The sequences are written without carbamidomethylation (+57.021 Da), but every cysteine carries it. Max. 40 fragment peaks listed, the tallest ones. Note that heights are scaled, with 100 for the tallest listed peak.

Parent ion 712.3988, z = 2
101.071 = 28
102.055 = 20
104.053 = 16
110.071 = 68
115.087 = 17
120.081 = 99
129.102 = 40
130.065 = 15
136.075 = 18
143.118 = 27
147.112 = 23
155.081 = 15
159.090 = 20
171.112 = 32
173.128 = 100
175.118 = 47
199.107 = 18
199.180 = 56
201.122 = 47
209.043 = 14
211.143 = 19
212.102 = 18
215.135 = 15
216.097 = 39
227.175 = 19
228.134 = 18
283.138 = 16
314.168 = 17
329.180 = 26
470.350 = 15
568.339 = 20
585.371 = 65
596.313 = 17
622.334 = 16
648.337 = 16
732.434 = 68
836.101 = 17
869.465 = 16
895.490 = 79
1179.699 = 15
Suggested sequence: SLTNLYFPLTVR (confidence 90%)
Molecular formula: C67H106N16O18; Calculated monoisotopic mass: 1422.7871 Da; Mass error: -2.8 ppm; Intensity explained: 52%; Species: Nitrospira moscoviensis
Marked peaks: imm. F at 120.081 | imm. Y at 136.075 | a2 at 173.128 | y1 at 175.118 | b2 at 201.122 | int(PL) at 211.143 | int(TN) at 216.097 | int(NL) at 228.134 | int(LTN) at 329.180 | y5-NH3 at 568.339 | y5 at 585.371 | y6 at 732.434 | y7 at 895.490

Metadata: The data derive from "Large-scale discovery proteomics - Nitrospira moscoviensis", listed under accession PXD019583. The origin of the sample is Nitrospira moscoviensis. Protease used: trypsin. Acquisition was done on Q Exactive.